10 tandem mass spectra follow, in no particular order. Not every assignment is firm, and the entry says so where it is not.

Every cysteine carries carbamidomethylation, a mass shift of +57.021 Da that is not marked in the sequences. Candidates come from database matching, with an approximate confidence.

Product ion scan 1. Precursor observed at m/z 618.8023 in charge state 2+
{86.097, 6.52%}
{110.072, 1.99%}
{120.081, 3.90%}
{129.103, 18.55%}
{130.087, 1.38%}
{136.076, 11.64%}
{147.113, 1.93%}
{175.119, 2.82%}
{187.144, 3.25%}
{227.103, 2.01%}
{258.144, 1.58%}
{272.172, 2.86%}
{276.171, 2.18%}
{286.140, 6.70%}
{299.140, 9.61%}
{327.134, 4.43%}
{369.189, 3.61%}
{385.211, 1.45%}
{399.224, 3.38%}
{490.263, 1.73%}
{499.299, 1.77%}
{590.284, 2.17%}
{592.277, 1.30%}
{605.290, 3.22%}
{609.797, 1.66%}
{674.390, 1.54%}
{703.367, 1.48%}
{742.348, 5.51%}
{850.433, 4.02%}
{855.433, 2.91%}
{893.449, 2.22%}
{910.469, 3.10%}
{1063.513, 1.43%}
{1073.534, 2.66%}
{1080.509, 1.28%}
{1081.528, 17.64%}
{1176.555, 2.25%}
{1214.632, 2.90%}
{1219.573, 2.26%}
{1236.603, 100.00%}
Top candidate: YYFIEINPR and a sodium ion in place of a proton (+21.982 Da), position not fixed by the fragments [leaning]
Peak labels: 175.119 is y1, 272.172 is y2, 499.299 is y4, 910.469 is y7, 1073.534 is y8, 327.134 is b2, 369.189 is y3-17, 893.449 is y7-17, 299.140 is a2, 609.797 is p-18^2, 1236.603 is p, 86.097 is imm. L/I, 120.081 is imm. F, 136.076 is imm. Y

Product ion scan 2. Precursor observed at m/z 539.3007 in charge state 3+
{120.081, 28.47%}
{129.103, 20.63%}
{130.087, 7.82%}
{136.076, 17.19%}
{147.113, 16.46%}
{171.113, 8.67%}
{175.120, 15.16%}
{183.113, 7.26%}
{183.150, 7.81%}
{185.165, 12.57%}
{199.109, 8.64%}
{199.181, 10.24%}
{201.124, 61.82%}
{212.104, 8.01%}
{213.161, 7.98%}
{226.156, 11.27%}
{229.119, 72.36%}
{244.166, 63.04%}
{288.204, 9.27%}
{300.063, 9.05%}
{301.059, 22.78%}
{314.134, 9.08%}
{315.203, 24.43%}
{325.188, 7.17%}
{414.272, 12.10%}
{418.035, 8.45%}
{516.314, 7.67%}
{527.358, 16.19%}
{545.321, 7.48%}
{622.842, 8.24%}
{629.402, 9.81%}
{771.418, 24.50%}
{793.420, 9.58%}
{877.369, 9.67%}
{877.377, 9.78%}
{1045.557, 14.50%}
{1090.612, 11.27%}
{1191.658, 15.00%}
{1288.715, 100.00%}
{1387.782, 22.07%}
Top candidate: VEVPTDVDVILVAPK and a sodium ion in place of a proton (+21.982 Da), position not fixed by the fragments [fairly confident]
Protein match: Ketol-acid reductoisomerase, mitochondrial (SMACR_03111, A0A8S8ZUD5)
Peak labels: 147.113 is y1, 244.166 is y2, 315.203 is y3, 414.272 is y4, 527.358 is y5, 1090.612 is y10, 1191.658 is y11, 1288.715 is y12, 1387.782 is y13, 229.119 is b2, 129.103 is y1-18, 130.087 is y1-17, 226.156 is y2-18, 201.124 is a2, 171.113 is int VA, 185.165 is int VI-28, 199.109 is int PT, 213.161 is int VI, 314.134 is int PTD

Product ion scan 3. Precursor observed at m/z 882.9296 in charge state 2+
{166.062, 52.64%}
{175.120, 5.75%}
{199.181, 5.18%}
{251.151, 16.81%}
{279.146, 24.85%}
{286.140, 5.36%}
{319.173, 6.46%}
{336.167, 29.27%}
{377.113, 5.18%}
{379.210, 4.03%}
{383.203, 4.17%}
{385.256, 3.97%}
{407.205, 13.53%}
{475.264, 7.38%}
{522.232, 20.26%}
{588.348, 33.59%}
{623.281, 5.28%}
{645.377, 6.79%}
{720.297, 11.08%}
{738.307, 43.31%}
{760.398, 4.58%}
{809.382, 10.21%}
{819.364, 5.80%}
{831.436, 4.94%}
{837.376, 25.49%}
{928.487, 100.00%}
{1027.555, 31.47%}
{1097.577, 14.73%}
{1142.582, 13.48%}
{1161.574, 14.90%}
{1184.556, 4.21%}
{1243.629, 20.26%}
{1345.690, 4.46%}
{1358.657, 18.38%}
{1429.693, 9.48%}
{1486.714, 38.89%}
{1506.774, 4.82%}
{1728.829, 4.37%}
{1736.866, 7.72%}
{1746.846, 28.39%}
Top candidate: [Formyl]-HIGADTDVPAGDIGVGSR [fairly confident]
Formula: C73H117N23O28 | Backbone bonds with an ion: 14 of 17 | Protein match: Glutamate dehydrogenase (SMACR_07546, A0A8S9A0U9)
Peak labels: 175.120 is y1, 319.173 is y3, 475.264 is y5, 588.348 is y6, 760.398 is y8, 831.436 is y9, 928.487 is y10, 1027.555 is y11, 1142.582 is y12, 1243.629 is y13, 1358.657 is y14, 1429.693 is y15, 1486.714 is y16, 166.062 is b1, 279.146 is b2, 336.167 is b3, 407.205 is b4, 522.232 is b5, 623.281 is b6, 738.307 is b7, 837.376 is b8, 720.297 is b7-18, 819.364 is b8-18, 251.151 is a2, 379.210 is a4, 809.382 is a8, 286.140 is int GDI

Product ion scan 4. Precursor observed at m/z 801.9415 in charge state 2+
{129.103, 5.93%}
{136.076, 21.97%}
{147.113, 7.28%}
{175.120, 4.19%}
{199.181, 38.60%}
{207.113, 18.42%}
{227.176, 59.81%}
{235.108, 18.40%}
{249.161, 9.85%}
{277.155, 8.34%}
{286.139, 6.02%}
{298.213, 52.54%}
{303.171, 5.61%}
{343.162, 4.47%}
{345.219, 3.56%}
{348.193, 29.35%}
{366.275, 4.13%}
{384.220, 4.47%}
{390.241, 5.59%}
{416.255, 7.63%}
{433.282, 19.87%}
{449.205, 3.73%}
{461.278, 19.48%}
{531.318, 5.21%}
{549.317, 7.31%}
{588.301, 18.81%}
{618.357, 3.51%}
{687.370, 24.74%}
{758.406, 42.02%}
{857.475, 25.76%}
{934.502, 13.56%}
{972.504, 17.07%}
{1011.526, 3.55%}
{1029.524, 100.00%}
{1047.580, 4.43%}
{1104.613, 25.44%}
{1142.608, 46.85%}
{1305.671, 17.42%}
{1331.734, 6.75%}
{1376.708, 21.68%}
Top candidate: LLAYLGDVAVN[Ammonia-loss]GSSIK [leaning]
Peak labels: 147.113 is y1, 588.301 is y6, 687.370 is y7, 758.406 is y8, 857.475 is y9, 972.504 is y10, 1029.524 is y11, 1142.608 is y12, 1305.671 is y13, 1376.708 is y14, 227.176 is b2, 298.213 is b3, 461.278 is b4, 129.103 is y1-18, 416.255 is y4-18, 199.181 is a2, 433.282 is a4, 207.113 is int AY-28, 235.108 is int AY, 249.161 is int YL-28, 277.155 is int YL, 286.139 is int LGD, 343.162 is int GDVA, 348.193 is int LAY, 449.205 is int YLGD, 136.076 is imm. Y

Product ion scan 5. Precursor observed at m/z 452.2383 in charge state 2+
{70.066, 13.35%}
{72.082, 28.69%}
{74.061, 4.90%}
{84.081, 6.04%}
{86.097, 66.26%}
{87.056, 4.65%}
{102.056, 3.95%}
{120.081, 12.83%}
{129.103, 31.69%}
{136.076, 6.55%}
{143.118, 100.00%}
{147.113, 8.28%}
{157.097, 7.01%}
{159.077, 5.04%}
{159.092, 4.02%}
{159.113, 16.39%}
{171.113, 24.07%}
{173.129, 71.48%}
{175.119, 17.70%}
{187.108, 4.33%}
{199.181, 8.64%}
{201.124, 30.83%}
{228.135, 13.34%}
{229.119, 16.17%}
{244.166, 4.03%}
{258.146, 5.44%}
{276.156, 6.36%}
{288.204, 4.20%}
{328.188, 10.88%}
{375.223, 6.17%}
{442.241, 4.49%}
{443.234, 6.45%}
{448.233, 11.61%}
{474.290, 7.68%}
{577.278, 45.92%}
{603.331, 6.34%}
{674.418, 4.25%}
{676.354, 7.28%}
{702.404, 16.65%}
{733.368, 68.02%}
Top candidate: GLGVECLR [confident]
Formula: C37H66N12O12S | Backbone bonds with an ion: 6 of 7 | Protein match: Biotin carboxylase (SMACR_09567, A0A8S8ZG96)
Peak labels: 175.119 is y1, 288.204 is y2, 448.233 is y3, 577.278 is y4, 733.368 is y6, 171.113 is b2, 228.135 is b3, 143.118 is a2, 443.234 is p-18^2, 129.103 is int GV-28, 157.097 is int GV, 201.124 is int VE-28, 229.119 is int VE, 72.082 is imm. V, 86.097 is imm. L/I, 102.056 is imm. E

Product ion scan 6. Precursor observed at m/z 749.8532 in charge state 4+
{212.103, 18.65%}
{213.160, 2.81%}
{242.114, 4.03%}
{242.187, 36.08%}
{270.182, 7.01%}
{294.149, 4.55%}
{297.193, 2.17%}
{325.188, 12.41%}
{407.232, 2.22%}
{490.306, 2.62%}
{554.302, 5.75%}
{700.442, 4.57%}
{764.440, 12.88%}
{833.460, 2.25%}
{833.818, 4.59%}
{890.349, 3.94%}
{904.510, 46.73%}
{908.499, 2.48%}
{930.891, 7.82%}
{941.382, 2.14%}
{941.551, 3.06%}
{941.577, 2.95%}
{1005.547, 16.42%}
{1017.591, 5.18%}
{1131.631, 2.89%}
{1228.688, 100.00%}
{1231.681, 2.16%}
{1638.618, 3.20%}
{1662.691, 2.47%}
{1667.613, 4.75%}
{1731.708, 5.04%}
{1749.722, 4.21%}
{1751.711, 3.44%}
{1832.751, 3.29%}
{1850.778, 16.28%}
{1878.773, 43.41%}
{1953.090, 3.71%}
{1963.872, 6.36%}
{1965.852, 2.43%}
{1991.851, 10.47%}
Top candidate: VLSEDNFESLYNAAASEIPGSPIFIM[Oxidation]K with a calcium ion in place of two protons (+37.947 Da); the site is not settled [tentative]
Peak labels: 294.149 is y2, 407.232 is y3, 554.302 is y4, 764.440 is y6, 908.499 is y8, 1005.547 is y9, 213.160 is b2, 1662.691 is b15, 1749.722 is b16, 1878.773 is b17, 1991.851 is b18, 490.306 is y4-64, 700.442 is y6-64, 833.460 is y7-18, 941.551 is y9-64, 1731.708 is b16-18, 1850.778 is a17, 1963.872 is a18, 242.114 is int PGS

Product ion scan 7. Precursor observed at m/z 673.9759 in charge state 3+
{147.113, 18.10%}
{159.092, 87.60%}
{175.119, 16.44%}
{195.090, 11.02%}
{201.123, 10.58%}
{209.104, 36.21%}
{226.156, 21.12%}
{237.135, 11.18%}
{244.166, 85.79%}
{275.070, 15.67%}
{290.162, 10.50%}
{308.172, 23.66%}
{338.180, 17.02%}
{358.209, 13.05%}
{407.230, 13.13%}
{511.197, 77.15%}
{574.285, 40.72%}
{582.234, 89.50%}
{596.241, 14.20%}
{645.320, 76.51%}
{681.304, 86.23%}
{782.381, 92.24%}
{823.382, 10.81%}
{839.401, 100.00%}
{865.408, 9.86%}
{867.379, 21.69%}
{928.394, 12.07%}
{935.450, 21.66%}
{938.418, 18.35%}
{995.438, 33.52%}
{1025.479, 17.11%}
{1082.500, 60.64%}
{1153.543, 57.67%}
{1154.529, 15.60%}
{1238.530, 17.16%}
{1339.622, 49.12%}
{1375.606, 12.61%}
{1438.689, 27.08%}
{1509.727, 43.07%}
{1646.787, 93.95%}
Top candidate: [Formyl]-MDVHAVWAGWGHASENPK [fairly confident]
Formula: C90H126N26O26S | Backbone bonds with an ion: 15 of 17 | Protein match: Biotin carboxylase (SMACR_09567, A0A8S8ZG96)
Peak labels: 147.113 is y1, 244.166 is y2, 358.209 is y3, 574.285 is y5, 645.320 is y6, 782.381 is y7, 839.401 is y8, 1025.479 is y9, 1082.500 is y10, 1153.543 is y11, 1339.622 is y12, 1438.689 is y13, 1509.727 is y14, 1646.787 is y15, 275.070 is b2, 511.197 is b4, 582.234 is b5, 681.304 is b6, 867.379 is b7, 938.418 is b8, 995.438 is b9, 1375.606 is b12, 226.156 is y2-18, 928.394 is b17-18^2, 209.104 is int HA, 237.135 is int VH, 308.172 is int VHA, 159.092 is imm. W

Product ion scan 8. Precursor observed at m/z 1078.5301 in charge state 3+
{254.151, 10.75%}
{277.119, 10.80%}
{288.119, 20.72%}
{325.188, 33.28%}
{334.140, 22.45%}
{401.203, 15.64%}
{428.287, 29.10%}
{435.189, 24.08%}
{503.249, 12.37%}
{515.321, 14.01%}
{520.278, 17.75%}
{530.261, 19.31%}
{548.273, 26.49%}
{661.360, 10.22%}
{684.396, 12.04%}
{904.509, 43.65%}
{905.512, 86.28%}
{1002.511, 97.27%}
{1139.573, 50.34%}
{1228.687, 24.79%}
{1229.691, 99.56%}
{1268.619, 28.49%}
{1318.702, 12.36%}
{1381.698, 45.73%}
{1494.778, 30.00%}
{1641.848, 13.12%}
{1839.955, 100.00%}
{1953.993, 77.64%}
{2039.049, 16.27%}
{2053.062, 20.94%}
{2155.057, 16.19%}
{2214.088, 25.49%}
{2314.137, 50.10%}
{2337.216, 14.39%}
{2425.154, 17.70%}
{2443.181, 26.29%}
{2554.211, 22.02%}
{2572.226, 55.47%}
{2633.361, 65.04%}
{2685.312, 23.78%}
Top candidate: LTGEFIEETCVNPTFILEHPQMMSPLAK selected as M+1 [confident]
Formula: C144H226N34O44S3 | Backbone bonds with an ion: 16 of 27 | Protein match: lysine--tRNA ligase (SMACR_01083, A0A8S8ZWU0)
Peak labels: 428.287 is y4, 515.321 is y5, 1002.511 is y9, 1139.573 is y10, 1268.619 is y11, 1381.698 is y12, 1494.778 is y13, 1641.848 is y14, 1839.955 is y16, 1953.993 is y17, 2053.062 is y18, 2314.137 is y20, 2443.181 is y21, 2572.226 is y22, 2685.312 is y23, 401.203 is b4, 548.273 is b5, 661.360 is b6, 2425.154 is y21-18, 2554.211 is y22-18, 254.151 is b3-18, 530.261 is b5-18, 520.278 is a5, 277.119 is int EF, 288.119 is int TGE, 334.140 is int GEF, 435.189 is int TGEF

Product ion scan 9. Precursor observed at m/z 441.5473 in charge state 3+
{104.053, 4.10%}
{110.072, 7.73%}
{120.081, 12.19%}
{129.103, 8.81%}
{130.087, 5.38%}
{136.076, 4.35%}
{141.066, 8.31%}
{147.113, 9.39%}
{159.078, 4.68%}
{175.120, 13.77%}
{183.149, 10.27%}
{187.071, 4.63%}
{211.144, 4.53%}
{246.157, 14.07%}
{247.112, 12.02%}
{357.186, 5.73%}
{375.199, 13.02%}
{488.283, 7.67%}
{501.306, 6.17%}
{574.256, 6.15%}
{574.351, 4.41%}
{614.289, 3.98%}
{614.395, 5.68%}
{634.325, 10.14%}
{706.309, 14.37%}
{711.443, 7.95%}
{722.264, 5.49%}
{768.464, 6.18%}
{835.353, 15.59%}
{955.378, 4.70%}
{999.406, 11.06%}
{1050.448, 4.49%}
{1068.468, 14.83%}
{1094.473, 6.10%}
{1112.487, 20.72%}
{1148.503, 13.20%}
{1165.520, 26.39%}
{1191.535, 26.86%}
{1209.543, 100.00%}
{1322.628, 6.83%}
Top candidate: LPLTQDEIEAR with a calcium ion in place of two protons (+37.947 Da) (unlocalised) [fairly confident]
Protein match: Uncharacterized protein (SMACR_01282, A0A8S8ZXI4)
Peak labels: 175.120 is y1, 246.157 is y2, 375.199 is y3, 488.283 is y4, 999.406 is y8, 1112.487 is y9, 1209.543 is y10, 211.144 is b2, 706.309 is b6, 835.353 is b7, 357.186 is y3-18, 1094.473 is y9-18, 1191.535 is y10-18, 183.149 is a2, 1322.628 is p, 722.264 is int PLTQD[Cation:Ca]E

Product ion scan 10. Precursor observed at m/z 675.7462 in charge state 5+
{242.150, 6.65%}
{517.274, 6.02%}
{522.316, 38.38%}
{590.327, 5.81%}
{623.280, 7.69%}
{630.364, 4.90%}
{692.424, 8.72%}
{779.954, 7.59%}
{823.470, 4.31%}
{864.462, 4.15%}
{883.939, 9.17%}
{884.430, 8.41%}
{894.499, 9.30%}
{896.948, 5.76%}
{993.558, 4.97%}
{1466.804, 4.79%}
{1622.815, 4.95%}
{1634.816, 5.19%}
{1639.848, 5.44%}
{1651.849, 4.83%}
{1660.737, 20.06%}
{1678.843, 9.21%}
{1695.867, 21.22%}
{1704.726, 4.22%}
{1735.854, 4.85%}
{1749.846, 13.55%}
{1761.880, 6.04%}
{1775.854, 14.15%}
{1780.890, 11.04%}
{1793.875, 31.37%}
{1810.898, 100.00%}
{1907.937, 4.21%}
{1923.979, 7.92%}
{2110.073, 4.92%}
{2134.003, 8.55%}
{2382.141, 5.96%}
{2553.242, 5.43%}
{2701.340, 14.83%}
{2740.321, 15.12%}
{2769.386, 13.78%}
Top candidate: unidentified

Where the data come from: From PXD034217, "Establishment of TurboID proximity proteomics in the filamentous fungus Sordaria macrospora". The analysed material came from Sordaria macrospora. Digestion was done with trypsin. Data acquired on Q Exactive HF. Fragment peaks have been charge-reduced to 1+ wherever their charge could be determined.